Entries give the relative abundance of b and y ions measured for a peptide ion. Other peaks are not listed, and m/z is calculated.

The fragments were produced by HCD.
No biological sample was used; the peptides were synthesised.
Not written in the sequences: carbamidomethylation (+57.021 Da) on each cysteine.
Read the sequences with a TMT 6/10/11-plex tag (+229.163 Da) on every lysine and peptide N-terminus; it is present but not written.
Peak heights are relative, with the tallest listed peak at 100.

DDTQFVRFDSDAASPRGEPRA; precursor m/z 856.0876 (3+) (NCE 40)
343.209 = 100 (y3)
345.197 = 18 (b1)
460.224 = 36 (b2)
470.752 = 14 (y9^2)
506.270 = 28 (y10^2)
529.273 = 11 (y5)
546.288 = 11 (b7^2)
561.272 = 11 (b3)
607.300 = 13 (y12^2)
677.335 = 23 (b9^2)
689.330 = 31 (b4)
778.365 = 36 (b11^2)
813.883 = 5 (b12^2)
836.399 = 28 (b5)
849.402 = 5 (b13^2)
892.918 = 5 (b14^2)
935.467 = 15 (b6)

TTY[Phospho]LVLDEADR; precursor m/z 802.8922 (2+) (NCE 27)
175.119 = 77 (y1)
290.146 = 7 (y2)
331.218 = 19 (b1)
361.183 = 32 (y3)
432.266 = 6 (b2)
490.226 = 100 (y4)
605.253 = 22 (y5)
718.337 = 9 (y6)
788.379 = 13 (b4)
817.405 = 6 (y7)
887.448 = 18 (b5)
1000.532 = 19 (b6)
1115.559 = 57 (b7)
1173.519 = 5 (y9)
1244.601 = 14 (b8)
1274.566 = 10 (y10)
1315.638 = 5 (b9)
1430.665 = 26 (b10)

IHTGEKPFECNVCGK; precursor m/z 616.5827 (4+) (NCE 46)
217.152 = 3 (y2^2)
240.660 = 15 (b2^2)
291.184 = 9 (b3^2)
297.168 = 6 (y3^2)
319.695 = 10 (b4^2)
343.254 = 53 (b1)
375.566 = 23 (b6^3)
376.276 = 26 (y1)
384.216 = 13 (b5^2)
407.917 = 8 (b7^3)
433.297 = 100 (y2)
456.940 = 3 (b8^3)
480.313 = 38 (b2)
499.954 = 2 (b9^3)
562.845 = 63 (b6^2)
581.361 = 8 (b3)
593.328 = 100 (y3)
611.371 = 3 (b7^2)
638.382 = 6 (b4)
684.906 = 9 (b8^2)
692.396 = 8 (y4)
749.427 = 8 (b9^2)
767.425 = 17 (b5)
806.439 = 3 (y5)
829.442 = 2 (b10^2)
886.464 = 4 (b11^2)

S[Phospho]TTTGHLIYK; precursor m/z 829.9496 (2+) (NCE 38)
376.276 = 76 (y1)
397.169 = 15 (b1)
447.700 = 8 (b6^2)
451.787 = 5 (y5^2)
504.242 = 1 (b7^2)
530.821 = 2 (y7^2)
539.339 = 100 (y2)
631.869 = 2 (y9^2)
652.423 = 67 (y3)
757.333 = 1 (b5)
765.507 = 41 (y4)
894.392 = 3 (b6)
902.566 = 11 (y5)
959.588 = 14 (y6)
1007.476 = 1 (b7)
1060.635 = 7 (y7)
1161.683 = 3 (y8)

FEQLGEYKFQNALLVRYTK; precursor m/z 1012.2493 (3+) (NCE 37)
376.276 = 78 (y1)
377.239 = 63 (b1)
477.323 = 18 (y2)
504.824 = 5 (y6^2)
506.281 = 100 (b2)
561.366 = 8 (y7^2)
596.884 = 11 (y8^2)
634.340 = 100 (b3)
640.387 = 35 (y3)
653.906 = 7 (y9^2)
717.935 = 4 (y10^2)
727.408 = 25 (b8^2)
747.424 = 44 (b4)
791.469 = 10 (y11^2)
796.488 = 20 (y4)
800.942 = 13 (b9^2)
804.445 = 24 (b5)
864.972 = 20 (b10^2)
895.556 = 14 (y5)
921.993 = 19 (b11^2)
933.488 = 35 (b6)
957.512 = 23 (b12^2)
970.098 = 14 (y12^2)
1008.640 = 21 (y6)
1014.054 = 16 (b13^2)
1051.630 = 25 (y13^2)
1070.596 = 15 (b14^2)
1096.551 = 13 (b7)
1121.724 = 9 (y7)
1144.662 = 38 (y15^2)
1192.761 = 8 (y8)
1198.181 = 5 (b16^2)
1201.204 = 17 (y16^2)
1265.233 = 8 (y17^2)
1306.804 = 14 (y9)
1329.755 = 11 (y18^2)
1330.236 = 20 (b18^2)
1581.931 = 6 (y11)